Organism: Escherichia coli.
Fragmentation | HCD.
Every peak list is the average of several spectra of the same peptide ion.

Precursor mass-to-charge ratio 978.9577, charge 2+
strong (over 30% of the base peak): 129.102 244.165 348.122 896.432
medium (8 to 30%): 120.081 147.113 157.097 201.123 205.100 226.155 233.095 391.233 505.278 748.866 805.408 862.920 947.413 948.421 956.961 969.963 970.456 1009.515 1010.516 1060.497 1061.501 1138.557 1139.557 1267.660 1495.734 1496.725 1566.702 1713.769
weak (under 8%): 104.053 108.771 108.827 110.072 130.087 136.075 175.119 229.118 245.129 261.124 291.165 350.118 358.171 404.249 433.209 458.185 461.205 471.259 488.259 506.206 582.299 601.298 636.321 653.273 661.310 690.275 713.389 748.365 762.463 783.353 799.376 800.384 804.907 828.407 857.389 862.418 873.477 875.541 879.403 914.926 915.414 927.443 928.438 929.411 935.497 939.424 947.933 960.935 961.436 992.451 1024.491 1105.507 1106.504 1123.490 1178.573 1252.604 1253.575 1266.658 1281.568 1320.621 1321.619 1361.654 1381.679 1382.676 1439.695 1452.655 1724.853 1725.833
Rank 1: TMDIGGDKELPYMNF[Deamidated]PK
Reliability: 99%
Calculated monoisotopic mass: 1955.9009 Da
Explained intensity: 63%
Backbone bonds with an ion: 15 of 16
Protein: Phosphoenolpyruvate-protein phosphotransferase (ptsI, P08839)
Species: Escherichia coli
Stretches of unproven order: M13-N14
Assignments:
| m/z | ion |
|---|---|
| 104.053 | imm. M |
| 120.081 | imm. F |
| 129.102 | y1-H2O |
| 130.087 | y1-NH3 |
| 136.075 | imm. Y |
| 147.113 | y1 |
| 201.123 | int(DI-CO) |
| 205.100 | a2 |
| 226.155 | y2-H2O |
| 229.118 | int(DI) |
| 233.095 | b2 |
| 244.165 | y2 |
| 261.124 | int(PY) |
| 348.122 | b3 |
| 358.171 | int(GGDK) |
| 433.209 | a4 |
| 461.205 | b4 |
| 488.259 | y4-H2O |
| 506.206 | int(PYMN) |
| 690.275 | b7 |
| 748.866 | y13^2+ |
| 783.353 | b14^2+ |
| 800.384 | y6 |
| 805.408 | y14^2+ |
| 857.389 | b15^2+ |
| 862.920 | y15^2+ |
| 928.438 | y16^2+ |
| 929.411 | b9-H2O |
| 947.413 | b9 |
| 969.963 | parent-H2O^2+ |
| 970.456 | parent-NH3^2+ |
| 1010.516 | y8 |
| 1060.497 | b10 |
| 1061.501 | b10 M+1 |
| 1139.557 | y9 |
| 1267.660 | y10 |
| 1320.621 | b12 |
| 1382.676 | y11 |
| 1439.695 | y12 |
| 1496.725 | y13 |
| 1713.769 | b15 |
| 1724.853 | y15 |
| 1725.833 | y15 M+1 |